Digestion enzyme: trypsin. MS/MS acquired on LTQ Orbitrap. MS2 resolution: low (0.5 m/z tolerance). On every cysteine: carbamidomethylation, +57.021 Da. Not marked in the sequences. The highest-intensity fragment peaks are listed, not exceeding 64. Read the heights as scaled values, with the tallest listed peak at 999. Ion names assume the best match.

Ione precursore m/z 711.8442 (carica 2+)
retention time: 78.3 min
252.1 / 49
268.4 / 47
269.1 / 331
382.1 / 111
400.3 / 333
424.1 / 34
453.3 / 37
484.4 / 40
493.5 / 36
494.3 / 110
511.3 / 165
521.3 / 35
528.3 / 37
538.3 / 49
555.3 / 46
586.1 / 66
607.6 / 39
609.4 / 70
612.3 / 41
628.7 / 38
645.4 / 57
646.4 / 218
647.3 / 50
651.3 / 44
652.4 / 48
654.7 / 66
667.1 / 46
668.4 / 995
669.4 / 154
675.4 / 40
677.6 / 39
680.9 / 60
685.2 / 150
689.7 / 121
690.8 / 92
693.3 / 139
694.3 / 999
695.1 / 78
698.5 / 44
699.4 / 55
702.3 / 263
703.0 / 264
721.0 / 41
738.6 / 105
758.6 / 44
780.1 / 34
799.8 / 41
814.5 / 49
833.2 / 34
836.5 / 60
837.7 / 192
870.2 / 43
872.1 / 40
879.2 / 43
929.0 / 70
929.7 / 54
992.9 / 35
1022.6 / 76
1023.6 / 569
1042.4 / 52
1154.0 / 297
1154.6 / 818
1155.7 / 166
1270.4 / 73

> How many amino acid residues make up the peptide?
Length: 11 residues.

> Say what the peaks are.
494.3 (y4) | 609.4 (y5) | 738.6 (y6) | 837.7 (y7) | 1023.6 (y8) | 1154.6 (y9) | 646.4 (y10^2) | 269.1 (b2) | 400.3 (b3) | 586.1 (b4) | 685.2 (b5) | 814.5 (b6) | 1042.4 (b8) | 1270.4 (b10) | 382.1 (b3-H2O) | 703.0 (precursor-H2O^2)

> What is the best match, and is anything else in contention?
MHMWVEDLLDK(+6.02) (confidence 99%)

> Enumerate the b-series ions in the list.
b2, b3, b4, b5, b6, b8 and b10.

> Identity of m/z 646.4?
m/z 646.4 is labelled y10^2, which refers to the last 10 residues (HMWVEDLLDK), charge 2+.